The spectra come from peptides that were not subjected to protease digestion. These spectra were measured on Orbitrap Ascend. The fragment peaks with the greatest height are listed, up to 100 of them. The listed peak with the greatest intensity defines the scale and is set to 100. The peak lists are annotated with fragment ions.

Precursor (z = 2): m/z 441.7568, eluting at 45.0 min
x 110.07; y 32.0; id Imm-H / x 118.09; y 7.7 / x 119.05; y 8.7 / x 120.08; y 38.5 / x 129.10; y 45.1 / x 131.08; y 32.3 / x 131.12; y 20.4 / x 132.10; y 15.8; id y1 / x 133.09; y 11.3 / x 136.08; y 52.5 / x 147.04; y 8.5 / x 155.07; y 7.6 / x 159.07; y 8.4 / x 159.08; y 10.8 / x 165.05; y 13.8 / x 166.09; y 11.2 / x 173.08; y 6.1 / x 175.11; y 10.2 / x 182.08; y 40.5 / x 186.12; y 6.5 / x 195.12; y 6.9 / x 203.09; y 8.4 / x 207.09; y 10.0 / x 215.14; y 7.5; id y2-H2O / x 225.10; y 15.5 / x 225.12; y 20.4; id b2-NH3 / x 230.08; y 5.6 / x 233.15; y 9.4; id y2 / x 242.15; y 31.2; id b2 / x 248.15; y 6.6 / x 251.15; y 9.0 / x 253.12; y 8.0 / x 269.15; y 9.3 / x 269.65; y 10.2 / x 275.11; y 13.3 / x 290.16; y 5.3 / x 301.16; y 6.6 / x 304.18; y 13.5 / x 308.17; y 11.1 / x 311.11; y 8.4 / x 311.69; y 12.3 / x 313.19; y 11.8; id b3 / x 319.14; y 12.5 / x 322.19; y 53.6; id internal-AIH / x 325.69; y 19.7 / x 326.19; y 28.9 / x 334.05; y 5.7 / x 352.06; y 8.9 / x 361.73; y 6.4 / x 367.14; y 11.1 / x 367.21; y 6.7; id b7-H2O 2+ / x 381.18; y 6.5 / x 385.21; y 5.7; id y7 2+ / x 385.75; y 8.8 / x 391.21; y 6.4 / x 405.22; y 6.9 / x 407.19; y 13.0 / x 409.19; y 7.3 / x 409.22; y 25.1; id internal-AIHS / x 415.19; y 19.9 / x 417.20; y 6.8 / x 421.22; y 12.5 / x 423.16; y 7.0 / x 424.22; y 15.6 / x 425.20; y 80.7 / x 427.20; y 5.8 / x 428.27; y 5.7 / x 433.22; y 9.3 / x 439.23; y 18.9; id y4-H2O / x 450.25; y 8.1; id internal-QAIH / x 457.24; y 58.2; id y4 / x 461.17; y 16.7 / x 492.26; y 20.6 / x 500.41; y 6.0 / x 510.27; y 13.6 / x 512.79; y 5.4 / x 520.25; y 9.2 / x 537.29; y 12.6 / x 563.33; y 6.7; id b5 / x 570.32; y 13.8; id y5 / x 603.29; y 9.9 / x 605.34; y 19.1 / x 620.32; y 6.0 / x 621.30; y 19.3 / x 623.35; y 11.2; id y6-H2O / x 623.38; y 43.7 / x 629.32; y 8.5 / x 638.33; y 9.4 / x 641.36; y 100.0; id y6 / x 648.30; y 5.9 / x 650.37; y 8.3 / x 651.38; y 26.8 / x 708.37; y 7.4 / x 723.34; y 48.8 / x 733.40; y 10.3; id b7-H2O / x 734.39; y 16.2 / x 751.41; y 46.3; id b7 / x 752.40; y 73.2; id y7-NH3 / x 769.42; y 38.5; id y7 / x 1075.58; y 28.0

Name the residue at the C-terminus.
Leucine or isoleucine, i.e. L/I.

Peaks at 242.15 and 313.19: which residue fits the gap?
The distance between the peaks is 71.04, which fits the residue mass of alanine (A), 71.04.

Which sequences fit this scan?
IQAIHSTI
P(correct): 0.99

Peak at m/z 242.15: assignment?
m/z 242.15: b2, the first 2 residues (IQ), charge 1+.